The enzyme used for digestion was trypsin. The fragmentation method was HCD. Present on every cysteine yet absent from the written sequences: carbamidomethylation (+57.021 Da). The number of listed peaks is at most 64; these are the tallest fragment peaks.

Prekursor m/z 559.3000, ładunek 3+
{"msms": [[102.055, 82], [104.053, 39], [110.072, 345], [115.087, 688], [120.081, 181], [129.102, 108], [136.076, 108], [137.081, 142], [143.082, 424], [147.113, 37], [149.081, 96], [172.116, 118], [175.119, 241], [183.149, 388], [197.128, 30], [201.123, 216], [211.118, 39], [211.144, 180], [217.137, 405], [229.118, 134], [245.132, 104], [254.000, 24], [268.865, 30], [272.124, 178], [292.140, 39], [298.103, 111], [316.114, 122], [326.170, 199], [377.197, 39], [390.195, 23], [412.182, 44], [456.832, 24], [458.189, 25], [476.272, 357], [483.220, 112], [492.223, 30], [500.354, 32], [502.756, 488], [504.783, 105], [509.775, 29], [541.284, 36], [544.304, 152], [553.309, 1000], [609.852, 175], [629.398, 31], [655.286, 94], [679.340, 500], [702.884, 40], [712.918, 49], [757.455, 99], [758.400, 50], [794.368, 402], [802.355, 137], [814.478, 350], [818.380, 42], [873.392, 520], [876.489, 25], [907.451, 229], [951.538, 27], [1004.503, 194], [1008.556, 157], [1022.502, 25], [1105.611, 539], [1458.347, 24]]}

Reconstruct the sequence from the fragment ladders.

The neutral mass calculated from the precursor m/z 559.3000 and charge 3+ is 1674.878 Da.

y ions in order from the C-terminus, measured from water plus a proton (19.018):
y1 175.119: +156.101 = R
y(n) 500.354: +325.235 = a gap, not read here
y(n) 629.398: +129.044 = E
y(n) 757.455: +128.057 = Q
y(n) 814.478: +57.023 = G
y(n) 951.538: +137.060 = H
y(n) 1008.556: +57.018 = G
y(n) 1105.611: +97.055 = P
Taking the last y ion from MH+ leaves 570.27 = a gap, not read here

The b series is read from the N-terminus and starts from a proton (1.007):
b(n) 143.082: +142.075 = tentatively A + A
b(n) 272.124: +129.042 = E
b(n) 458.189: +186.065 = a gap that may be W, or A + D, or E + G (this step gives no order)

Between the cleavages of b 458.189 and y 1105.611, by the precursor mass: 113.09 = L/I

Combined: [142.075]E[186.065]LPGHGQE[325.235]R. These steps give only the mass of each gap. Each L may be isoleucine.

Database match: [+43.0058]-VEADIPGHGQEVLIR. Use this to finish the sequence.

- [+43.0058]-V: calculated 142.074, observed 142.075
- AD: calculated 186.064, observed 186.065
- VLI: calculated 325.237, observed 325.235
The peptide's calculated mass is 1674.869 Da.

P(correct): 0.99
Explained peaks: 175.119 [y1 +R], 500.354 [y4 +VLI], 629.398 [y5 +E], 757.455 [y6 +Q], 814.478 [y7 +G], 951.538 [y8 +H], 476.272 [y8++], 1008.556 [y9 +G], 504.783 [y9++], 1105.611 [y10 +P], 553.309 [y10++], 609.852 [y11++ +I], 702.884 [y13++ +AD], 143.082 [b1 +[+43.0058]-V], 272.124 [b2 +E], 458.189 [b4 +AD], 544.304 [y10-H2O++], 758.400 [y14-H2O++], 115.087 [a1], 183.149 [internal-IP-CO], 201.123 [internal-DI-CO], 211.144 [internal-IP], 229.118 [internal-DI], 292.140 [internal-PGH], 298.103 [internal-EAD-H2O], 316.114 [internal-EAD], 326.170 [internal-DIP], 102.055 [imm E], 110.072 [imm H]